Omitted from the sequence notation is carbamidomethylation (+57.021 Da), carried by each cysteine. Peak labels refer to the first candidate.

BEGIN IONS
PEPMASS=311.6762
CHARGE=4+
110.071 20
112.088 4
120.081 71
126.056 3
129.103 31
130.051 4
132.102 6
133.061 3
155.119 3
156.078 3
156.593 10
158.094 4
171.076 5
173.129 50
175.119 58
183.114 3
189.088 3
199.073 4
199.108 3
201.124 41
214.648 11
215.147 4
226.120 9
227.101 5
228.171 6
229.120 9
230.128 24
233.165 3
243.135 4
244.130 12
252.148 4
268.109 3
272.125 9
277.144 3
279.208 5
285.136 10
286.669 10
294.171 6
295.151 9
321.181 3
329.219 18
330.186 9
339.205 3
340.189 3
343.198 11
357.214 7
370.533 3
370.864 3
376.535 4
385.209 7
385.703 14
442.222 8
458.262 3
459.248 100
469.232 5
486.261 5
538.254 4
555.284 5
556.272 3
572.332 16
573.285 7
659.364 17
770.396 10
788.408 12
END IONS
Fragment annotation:
mz,ion
175.119,y1
156.593,y2²⁺
459.248,y3
230.128,y3²⁺
572.332,y4
286.669,y4²⁺
659.364,y5
330.186,y5²⁺
788.408,y6
228.171,b2
343.198,b3
158.094,y1-NH3
295.151,y2-NH3
442.222,y3-NH3
321.181,y5-H2O²⁺
770.396,y6-H2O
385.703,y6-H2O²⁺
173.129,int(SL-CO)
183.114,int(SL-H2O)
201.124,int(SL)
229.120,int(DL)
243.135,int(LE)
244.130,int(KD)
285.136,int(FH)
357.214,int(KDL)
486.261,int(KDLE)
110.071,Imm-H
112.088,Imm-R-NH3
120.081,Imm-F
Match: VKDLESLFHR (0.99)
PTMs: none | Molecular formula: C56H90N16O16 | Precursor error: +2.9 ppm | Matched intensity: 74% | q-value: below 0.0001 | From protein: Lamin-B2 (LMNB2, Q03252) | Position in protein: 149-158 | Order taken from the database: V1-K2

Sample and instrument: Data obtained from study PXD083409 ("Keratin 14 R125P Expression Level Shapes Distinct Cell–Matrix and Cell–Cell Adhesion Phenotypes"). Sample from Homo sapiens. The digesting enzyme was trypsin. Data acquired on Q Exactive HF.